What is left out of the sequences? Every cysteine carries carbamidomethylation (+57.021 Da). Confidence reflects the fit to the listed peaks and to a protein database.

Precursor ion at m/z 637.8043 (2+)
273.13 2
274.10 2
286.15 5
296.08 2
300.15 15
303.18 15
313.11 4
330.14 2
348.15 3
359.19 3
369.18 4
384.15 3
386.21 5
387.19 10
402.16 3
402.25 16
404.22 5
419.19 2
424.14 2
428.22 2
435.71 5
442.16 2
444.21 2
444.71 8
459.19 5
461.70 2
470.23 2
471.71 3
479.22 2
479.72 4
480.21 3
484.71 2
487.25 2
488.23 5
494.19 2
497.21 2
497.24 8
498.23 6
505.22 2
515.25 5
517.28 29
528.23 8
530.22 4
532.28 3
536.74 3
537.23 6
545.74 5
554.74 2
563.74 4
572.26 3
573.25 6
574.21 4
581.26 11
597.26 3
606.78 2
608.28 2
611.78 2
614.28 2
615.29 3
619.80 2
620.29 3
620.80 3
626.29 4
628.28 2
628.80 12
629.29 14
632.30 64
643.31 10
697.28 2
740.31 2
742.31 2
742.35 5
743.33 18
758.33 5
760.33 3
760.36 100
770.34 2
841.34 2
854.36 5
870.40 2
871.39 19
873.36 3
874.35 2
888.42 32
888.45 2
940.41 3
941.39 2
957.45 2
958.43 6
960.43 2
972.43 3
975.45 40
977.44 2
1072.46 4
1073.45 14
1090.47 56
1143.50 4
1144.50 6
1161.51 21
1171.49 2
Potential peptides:
#1 LADSQQDDVQR 99%
PTMs: none
Monoisotopic mass: 1273.5899 Da
Precursor error: +3.3 ppm
Bonds covered: 9 of 10
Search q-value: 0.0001
Measured neutral mass: 1273.594 Da
Ion assignments: int ADS = 274.10, y2-NH3 = 286.15, b3 = 300.15, y2 = 303.18, a4 = 359.19, b4-H2O = 369.18, b4 = 387.19, int ADSQ = 402.16, y3 = 402.25, y7-H2O++ = 435.71, y7++ = 444.71, int DSQQ = 459.19, y8-H2O++ = 479.22, y8-NH3++ = 479.72, y8++ = 488.23, b5-H2O = 497.24, b5 = 515.25, y4 = 517.28, y9-H2O++ = 536.74, y9-NH3++ = 537.23, y9++ = 545.74, y10++ = 581.26, y5-H2O = 614.28, parent-H2O++ = 628.80, parent-NH3++ = 629.29, y5 = 632.30, b6 = 643.31, y6-H2O = 742.35, y6-NH3 = 743.33, b7 = 758.33, y6 = 760.36, y7-H2O = 870.40, y7-NH3 = 871.39, b8 = 873.36, y7 = 888.42, y8-NH3 = 958.43, b9 = 972.43, y8 = 975.45, y9-H2O = 1072.46, y9-NH3 = 1073.45, y9 = 1090.47, y10-H2O = 1143.50, y10-NH3 = 1144.50, y10 = 1161.51

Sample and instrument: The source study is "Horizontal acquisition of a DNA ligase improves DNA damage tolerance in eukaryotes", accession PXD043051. The sample material stems from Adineta vaga. The sample: material: whole animal soluble protein extract. The protease used was trypsin. Which instrument? timsTOF Pro.